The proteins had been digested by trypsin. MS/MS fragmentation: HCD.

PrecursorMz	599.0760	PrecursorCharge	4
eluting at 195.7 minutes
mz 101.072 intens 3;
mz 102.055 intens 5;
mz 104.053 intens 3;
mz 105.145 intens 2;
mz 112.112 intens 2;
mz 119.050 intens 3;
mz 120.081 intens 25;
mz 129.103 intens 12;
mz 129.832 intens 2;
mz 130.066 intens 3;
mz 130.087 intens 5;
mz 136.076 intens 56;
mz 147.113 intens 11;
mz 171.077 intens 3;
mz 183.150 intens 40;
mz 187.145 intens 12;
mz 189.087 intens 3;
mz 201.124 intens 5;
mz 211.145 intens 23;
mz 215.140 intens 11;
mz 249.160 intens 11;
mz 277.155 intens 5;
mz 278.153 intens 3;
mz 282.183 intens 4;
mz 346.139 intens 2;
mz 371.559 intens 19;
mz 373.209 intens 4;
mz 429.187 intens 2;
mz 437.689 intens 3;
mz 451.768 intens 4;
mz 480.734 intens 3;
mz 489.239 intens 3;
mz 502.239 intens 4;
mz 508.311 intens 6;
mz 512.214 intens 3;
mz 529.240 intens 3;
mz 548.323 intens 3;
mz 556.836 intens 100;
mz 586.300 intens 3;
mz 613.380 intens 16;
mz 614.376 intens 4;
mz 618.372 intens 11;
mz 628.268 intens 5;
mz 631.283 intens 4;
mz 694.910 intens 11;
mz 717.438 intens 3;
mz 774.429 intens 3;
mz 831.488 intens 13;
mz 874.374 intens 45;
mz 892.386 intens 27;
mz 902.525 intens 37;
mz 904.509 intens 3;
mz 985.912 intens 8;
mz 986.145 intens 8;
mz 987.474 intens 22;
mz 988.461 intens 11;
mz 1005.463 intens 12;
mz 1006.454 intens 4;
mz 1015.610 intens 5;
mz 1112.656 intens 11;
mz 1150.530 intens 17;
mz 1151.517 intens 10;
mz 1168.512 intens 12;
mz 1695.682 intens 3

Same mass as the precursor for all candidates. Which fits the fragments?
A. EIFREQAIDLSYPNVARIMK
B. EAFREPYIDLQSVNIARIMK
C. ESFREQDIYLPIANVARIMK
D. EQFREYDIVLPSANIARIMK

ESFREQDIYLPIANVARIMK (C). Matching the b and y ions to the spectrum gives 5 for A, 3 for B, 17 for C and 3 for D.

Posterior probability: 99%
Peaks accounted for: y1 at 147.113 | y2 at 278.153 | y5 at 618.372 | y6 at 717.438 | y7 at 831.488 | y8 at 902.525 | y8++ at 451.768 | y9 at 1015.610 | y9++ at 508.311 | y10 at 1112.656 | y10++ at 556.836 | y10+++ at 371.559 | y11++ at 613.380 | y12++ at 694.910 | b7 at 892.386 | b8 at 1005.463 | b9 at 1168.512 | y1-H2O at 129.103 | y1-NH3 at 130.087 | y10-NH3++ at 548.323 | b3-H2O at 346.139 | b4-H2O at 502.239 | b5-H2O at 631.283 | b7-H2O at 874.374 | b7-H2O++ at 437.689 | b9-H2O at 1150.530 | b9-NH3 at 1151.517 | a1 at 102.055 | a2 at 189.087 | LP-CO internal at 183.150 | LP internal at 211.145 | IY-CO internal at 249.160 | IY internal at 277.155 | PIA internal at 282.183 | REQD internal at 529.240 | imm Q at 101.072 | imm M at 104.053 | imm F at 120.081 | imm Y at 136.076